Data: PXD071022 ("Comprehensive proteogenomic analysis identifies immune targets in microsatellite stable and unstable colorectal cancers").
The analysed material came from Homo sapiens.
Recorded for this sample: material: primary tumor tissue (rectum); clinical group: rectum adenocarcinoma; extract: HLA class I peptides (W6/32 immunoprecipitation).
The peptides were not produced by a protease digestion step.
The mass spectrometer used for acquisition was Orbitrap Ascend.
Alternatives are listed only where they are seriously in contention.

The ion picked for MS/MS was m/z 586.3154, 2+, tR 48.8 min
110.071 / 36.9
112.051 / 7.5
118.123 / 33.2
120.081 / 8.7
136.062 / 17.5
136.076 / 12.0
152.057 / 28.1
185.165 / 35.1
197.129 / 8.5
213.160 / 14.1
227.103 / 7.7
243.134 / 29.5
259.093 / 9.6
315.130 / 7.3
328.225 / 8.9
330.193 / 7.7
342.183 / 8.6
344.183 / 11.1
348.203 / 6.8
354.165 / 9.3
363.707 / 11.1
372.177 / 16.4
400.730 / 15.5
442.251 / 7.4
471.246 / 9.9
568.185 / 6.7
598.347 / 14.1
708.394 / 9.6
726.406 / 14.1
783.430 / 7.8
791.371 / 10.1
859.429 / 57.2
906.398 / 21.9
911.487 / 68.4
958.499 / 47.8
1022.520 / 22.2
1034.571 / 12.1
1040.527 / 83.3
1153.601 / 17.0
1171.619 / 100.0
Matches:
#1 HPLHLQGQEL: 0.99
Molecular formula: C52H82N16O15 | Calculated monoisotopic mass: 1170.6146 Da | Explained intensity: 52% | Backbone bonds with an ion: 7 of 9
What each peak is:
  110.07 imm(H)
  243.13 y2-H2O
  315.13 internal GQE
  330.19 b3-H2O
  348.20 b3
  363.71 b6^2
  372.18 y3-NH3
  598.35 b5
  708.39 b6-H2O
  726.41 b6
  783.43 b7
  911.49 b8
  1022.52 b9-H2O
  1034.57 y9
  1040.53 b9
  1171.62 precursor